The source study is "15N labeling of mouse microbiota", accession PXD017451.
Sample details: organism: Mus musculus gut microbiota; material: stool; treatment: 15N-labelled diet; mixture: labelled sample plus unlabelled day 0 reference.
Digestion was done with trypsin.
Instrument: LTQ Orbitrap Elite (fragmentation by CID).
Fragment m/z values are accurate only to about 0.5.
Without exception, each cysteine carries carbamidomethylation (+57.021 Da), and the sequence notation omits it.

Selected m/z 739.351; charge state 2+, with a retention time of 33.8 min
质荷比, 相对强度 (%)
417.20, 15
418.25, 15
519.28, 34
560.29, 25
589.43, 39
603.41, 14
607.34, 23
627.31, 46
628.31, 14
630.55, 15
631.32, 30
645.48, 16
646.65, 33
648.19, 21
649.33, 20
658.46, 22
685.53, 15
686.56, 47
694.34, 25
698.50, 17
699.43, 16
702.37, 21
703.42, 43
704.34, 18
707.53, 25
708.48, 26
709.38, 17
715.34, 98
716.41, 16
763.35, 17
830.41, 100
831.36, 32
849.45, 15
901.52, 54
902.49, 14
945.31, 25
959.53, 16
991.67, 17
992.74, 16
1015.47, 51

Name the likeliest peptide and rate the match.
GELYNADPVTGDAR
Confidence: 99%

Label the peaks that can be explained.
418.25 is y4; 519.28 is y5; 560.29 is b5-NH3; 631.32 is b6-NH3; 646.65 is y12++; 648.19 is b6; 715.34 is y7; 716.41 is y7 iso1; 763.35 is b7; 830.41 is y8; 831.36 is y8 iso1; 901.52 is y9; 902.49 is y9 iso1; 959.53 is b9; 1015.47 is y10

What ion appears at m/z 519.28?
Identity of m/z 519.28: y5 - the last 5 residues (TGDAR), charge 1+.

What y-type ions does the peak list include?
y4, y5, y7, y8, y9, y10 and y12.

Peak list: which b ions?
b6, b7 and b9.

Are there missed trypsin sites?
Zero.